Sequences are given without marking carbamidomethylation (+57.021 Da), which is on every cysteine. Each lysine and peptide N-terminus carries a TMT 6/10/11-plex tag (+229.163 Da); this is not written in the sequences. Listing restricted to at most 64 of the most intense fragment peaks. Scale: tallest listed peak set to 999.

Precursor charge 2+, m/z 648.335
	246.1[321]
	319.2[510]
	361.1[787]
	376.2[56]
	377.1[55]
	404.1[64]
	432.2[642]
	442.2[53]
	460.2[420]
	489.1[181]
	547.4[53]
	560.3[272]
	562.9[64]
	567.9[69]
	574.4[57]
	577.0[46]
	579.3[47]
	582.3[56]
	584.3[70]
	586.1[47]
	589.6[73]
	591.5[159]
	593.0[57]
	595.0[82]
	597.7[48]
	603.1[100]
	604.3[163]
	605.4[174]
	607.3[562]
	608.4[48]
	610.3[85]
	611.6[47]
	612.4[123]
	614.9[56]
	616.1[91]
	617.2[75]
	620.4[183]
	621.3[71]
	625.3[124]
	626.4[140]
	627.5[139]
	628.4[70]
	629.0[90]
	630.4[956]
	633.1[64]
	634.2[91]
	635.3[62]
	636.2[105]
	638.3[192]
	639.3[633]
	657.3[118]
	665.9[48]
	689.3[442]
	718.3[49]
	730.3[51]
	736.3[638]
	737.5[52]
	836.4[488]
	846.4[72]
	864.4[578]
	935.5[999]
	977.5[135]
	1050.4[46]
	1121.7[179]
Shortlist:
#1 DSQVMM[Oxidation]IAR | low, 60%
#2 DSQVM[Oxidation]MIAR | very low, 30%
These differ only in where the modification sits.
Observed mass: 1294.655 Da
Explained peaks (top candidate): 432.2 [b2], 736.3 [y6], 639.3 [prec-H2O++], 864.4 [y7], 319.2 [y5++], 246.1 [y2], 560.3 [b3], 620.4 [y5-NH3], 489.1 [y4-NH3], 1121.7 [b8], 846.4 [y7-H2O], 621.3 [y5-NH3 13C], 404.1 [a2], 718.3 [y6-H2O], 1050.4 [b7]

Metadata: This sample is of Saccharomyces cerevisiae origin. Experimental condition: run type: fraction series; method: TMT 2-plex, multinotch SPS-MS3, Orbitrap Fusion; fraction: super-fraction 2. Fragment masses are of low resolution, good to about 0.5 m/z.